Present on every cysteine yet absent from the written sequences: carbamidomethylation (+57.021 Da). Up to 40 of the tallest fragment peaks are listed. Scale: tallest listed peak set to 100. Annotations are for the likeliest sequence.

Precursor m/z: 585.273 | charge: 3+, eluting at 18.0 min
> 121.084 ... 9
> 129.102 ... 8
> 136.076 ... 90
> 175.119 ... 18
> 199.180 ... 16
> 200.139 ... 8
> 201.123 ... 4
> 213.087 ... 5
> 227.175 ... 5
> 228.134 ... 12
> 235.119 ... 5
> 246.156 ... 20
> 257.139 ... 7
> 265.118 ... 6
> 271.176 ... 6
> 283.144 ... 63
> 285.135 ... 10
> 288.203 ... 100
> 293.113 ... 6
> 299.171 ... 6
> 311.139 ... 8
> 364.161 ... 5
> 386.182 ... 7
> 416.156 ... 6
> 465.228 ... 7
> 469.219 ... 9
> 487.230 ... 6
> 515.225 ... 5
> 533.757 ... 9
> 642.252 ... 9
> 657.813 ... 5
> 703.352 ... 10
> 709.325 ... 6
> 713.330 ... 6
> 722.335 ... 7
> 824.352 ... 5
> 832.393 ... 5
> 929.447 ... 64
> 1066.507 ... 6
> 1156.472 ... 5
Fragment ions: 175.12 (y1), 288.20 (y2), 703.35 (y5), 832.39 (y6), 929.45 (y7), 465.23 (y7++), 1066.51 (y8), 533.76 (y8++), 657.81 (y10++), 722.34 (y11++), 311.14 (b2), 271.18 (y2-NH3), 713.33 (y11-H2O++), 283.14 (a2), 235.12 (internal-HP), 257.14 (internal-FH-CO), 265.12 (internal-YE-CO), 285.14 (internal-FH), 293.11 (internal-YE), 364.16 (internal-HPE), 386.18 (internal-TFH), 416.16 (internal-HYD), 515.23 (internal-ETFH), 642.25 (internal-PEHYD), 136.08 (Y immonium)
Putative peptide: FYETFHPEHYDLR
P(correct): 0.99
PTMs: none; Molecular formula: C83H108N20O23; Monoisotopic mass: 1752.7896 Da; Intensity explained: 79%; Bonds covered: 8 of 12; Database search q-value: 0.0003

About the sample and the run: Enzyme used for proteolysis: trypsin. Fragmentation was carried out by HCD, with Q Exactive as the instrument.